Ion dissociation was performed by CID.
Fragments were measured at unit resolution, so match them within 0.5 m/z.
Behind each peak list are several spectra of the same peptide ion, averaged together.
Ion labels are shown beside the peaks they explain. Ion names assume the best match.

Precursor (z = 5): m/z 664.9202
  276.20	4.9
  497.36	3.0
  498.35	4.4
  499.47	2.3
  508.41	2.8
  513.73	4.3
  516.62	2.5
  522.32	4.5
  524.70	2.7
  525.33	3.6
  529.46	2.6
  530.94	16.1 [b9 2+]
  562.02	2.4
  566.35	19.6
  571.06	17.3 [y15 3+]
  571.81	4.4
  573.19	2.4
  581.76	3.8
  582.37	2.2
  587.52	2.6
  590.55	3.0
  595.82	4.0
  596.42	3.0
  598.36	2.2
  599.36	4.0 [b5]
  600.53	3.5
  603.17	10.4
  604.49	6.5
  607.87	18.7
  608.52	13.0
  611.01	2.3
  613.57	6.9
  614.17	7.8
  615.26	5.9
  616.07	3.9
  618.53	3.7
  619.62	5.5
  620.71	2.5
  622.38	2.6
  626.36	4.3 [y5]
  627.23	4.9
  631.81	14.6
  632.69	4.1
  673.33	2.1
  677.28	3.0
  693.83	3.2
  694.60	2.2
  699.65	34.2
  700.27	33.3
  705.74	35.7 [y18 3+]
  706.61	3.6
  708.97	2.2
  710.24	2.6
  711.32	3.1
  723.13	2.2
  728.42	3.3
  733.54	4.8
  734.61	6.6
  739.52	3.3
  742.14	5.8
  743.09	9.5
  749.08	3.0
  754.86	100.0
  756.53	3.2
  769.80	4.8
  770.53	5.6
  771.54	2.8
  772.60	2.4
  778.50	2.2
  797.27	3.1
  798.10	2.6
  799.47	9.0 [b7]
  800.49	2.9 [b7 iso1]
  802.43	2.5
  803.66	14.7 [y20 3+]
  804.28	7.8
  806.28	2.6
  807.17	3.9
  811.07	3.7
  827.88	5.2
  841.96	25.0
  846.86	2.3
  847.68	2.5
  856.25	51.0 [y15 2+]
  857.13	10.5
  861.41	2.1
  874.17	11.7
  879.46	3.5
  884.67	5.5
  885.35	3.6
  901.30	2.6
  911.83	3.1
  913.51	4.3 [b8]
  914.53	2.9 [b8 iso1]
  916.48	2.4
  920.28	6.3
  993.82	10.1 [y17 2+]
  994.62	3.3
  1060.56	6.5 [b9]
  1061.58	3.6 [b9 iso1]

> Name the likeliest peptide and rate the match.
KNLQDAENFFQFQGDADDLKAWLQDAHR
Conf.: 98%